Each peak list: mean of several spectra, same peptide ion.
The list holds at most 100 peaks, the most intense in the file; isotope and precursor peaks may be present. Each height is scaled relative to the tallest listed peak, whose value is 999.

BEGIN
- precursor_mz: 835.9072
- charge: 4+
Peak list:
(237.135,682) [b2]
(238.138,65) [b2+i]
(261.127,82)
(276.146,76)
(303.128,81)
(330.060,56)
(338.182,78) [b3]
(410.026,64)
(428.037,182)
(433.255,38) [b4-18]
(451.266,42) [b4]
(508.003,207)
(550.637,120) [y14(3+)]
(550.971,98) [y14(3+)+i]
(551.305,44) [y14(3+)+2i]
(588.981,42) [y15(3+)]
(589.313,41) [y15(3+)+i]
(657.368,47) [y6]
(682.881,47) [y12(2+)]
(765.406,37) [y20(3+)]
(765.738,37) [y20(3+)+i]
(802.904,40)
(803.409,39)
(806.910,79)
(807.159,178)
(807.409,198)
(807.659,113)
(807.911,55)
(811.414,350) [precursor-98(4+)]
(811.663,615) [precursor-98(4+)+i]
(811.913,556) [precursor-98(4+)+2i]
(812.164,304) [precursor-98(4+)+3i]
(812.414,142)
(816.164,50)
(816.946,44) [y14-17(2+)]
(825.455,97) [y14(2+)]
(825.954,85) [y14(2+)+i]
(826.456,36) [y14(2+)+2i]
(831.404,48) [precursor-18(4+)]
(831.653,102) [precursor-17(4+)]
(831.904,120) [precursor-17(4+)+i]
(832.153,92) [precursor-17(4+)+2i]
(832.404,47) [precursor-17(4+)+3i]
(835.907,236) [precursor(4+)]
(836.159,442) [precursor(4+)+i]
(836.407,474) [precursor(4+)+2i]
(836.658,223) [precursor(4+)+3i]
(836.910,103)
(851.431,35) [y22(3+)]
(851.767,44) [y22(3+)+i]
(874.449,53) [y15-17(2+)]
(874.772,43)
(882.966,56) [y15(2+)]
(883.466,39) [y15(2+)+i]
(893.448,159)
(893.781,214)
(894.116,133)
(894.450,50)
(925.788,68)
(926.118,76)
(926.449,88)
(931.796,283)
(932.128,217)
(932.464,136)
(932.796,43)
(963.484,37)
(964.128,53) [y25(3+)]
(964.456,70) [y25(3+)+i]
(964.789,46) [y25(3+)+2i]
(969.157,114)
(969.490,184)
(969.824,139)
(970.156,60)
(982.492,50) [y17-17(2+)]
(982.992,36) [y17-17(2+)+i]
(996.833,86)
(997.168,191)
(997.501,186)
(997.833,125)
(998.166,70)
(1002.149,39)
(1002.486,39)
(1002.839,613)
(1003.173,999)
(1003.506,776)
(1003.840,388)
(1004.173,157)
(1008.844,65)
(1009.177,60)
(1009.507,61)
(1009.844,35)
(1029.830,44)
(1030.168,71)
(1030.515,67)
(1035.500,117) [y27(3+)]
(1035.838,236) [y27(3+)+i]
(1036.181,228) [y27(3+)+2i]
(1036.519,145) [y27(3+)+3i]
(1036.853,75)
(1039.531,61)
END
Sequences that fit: {"HVTLNGS(+79.97)EESIITDDERPFVAHRPSAVQR": "60%", "HVTLNGSEES(+79.97)IITDDERPFVAHRPSAVQR": "25%"}
Positional isomers that this scan does not fully resolve.

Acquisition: Sample from Escherichia coli. Frag. method: HCD.